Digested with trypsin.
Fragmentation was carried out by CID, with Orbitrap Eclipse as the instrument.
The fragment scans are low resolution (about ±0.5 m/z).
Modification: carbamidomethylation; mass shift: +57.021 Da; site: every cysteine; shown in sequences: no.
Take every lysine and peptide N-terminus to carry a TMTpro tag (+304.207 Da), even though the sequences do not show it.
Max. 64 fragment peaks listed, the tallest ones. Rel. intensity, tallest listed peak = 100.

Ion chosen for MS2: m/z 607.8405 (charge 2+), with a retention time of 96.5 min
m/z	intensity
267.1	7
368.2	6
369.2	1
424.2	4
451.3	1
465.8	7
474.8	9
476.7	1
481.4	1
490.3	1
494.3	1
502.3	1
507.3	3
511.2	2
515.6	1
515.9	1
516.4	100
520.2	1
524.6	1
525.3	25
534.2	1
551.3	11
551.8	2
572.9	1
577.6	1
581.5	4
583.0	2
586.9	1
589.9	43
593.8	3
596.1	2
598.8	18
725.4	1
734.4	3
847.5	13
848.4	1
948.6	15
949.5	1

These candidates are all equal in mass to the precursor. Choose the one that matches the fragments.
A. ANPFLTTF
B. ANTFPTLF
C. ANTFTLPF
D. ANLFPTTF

A, i.e. ANPFLTTF. Matching b and y ions: 9 for A, 2 for B, 2 for C and 6 for D.

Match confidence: 99%
Matched peaks: 267.1 (y2); 368.2 (y3); 369.2 (y3 isotope); 598.8 (p-H2O++); 734.4 (b4); 847.5 (b5); 848.4 (b5 isotope); 948.6 (b6); 949.5 (b6 isotope)